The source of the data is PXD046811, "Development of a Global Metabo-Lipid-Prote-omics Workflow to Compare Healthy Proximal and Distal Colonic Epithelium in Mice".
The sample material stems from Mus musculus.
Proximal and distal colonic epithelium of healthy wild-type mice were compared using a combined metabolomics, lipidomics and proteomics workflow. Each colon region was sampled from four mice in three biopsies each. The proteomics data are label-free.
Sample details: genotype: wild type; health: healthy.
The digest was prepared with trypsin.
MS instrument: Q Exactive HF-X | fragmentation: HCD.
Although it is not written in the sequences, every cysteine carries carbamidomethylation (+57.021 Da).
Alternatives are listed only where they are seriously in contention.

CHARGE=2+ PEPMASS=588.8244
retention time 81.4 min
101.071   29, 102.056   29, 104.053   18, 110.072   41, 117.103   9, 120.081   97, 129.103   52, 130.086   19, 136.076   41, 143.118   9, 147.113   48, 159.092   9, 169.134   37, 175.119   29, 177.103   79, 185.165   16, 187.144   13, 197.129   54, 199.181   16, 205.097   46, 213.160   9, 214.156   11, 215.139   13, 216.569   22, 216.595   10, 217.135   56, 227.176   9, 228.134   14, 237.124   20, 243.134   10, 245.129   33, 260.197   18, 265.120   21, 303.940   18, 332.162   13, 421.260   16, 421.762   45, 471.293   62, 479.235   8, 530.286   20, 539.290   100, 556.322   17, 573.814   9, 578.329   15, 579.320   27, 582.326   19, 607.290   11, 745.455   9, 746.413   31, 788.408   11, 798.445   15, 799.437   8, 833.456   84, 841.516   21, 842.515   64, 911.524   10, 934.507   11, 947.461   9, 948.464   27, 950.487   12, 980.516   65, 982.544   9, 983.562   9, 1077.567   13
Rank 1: VPFSFQPNLK
Assignment confidence: confident
Modifications: none
Formula: C57H85N13O14
Calculated monoisotopic mass: 1175.6339 Da
Explained intensity: 45%
Backbone bonds with an ion: 7 of 9
From protein: FERM, RhoGEF and pleckstrin domain protein 2 (Farp2, D3Z4C0)
Organism: Mus musculus
Order not shown by the fragments: F5-Q6, P7-N8
Labelled peaks:
101.071   29 imm(Q), 102.056   29 ?, 104.053   18 ?, 110.072   41 ?, 117.103   9 ?, 120.081   97 imm(F), 129.103   52 y1-H2O, 130.086   19 y1-NH3, 136.076   41 ?, 143.118   9 ?, 147.113   48 y1, 159.092   9 ?, 169.134   37 a2, 175.119   29 ?, 177.103   79 ?, 185.165   16 ?, 187.144   13 ?, 197.129   54 b2, 199.181   16 ?, 205.097   46 ?, 213.160   9 ?, 214.156   11 ?, 215.139   13 ?, 216.569   22 ?, 216.595   10 ?, 217.135   56 ?, 227.176   9 ?, 228.134   14 ?, 237.124   20 ?, 243.134   10 ?, 245.129   33 ?, 260.197   18 y2, 265.120   21 ?, 303.940   18 ?, 332.162   13 internal-PFS, 421.260   16 ?, 421.762   45 ?, 471.293   62 y4, 479.235   8 ?, 530.286   20 y9-H2O²⁺, 539.290   100 y9²⁺, 556.322   17 ?, 573.814   9 ?, 578.329   15 ?, 579.320   27 ?, 582.326   19 y5-NH3, 607.290   11 internal-PFSFQ, 745.455   9 ?, 746.413   31 y6, 788.408   11 ?, 798.445   15 ?, 799.437   8 ?, 833.456   84 y7, 841.516   21 ?, 842.515   64 ?, 911.524   10 ?, 934.507   11 ?, 947.461   9 ?, 948.464   27 ?, 950.487   12 ?, 980.516   65 y8, 982.544   9 ?, 983.562   9 ?, 1077.567   13 y9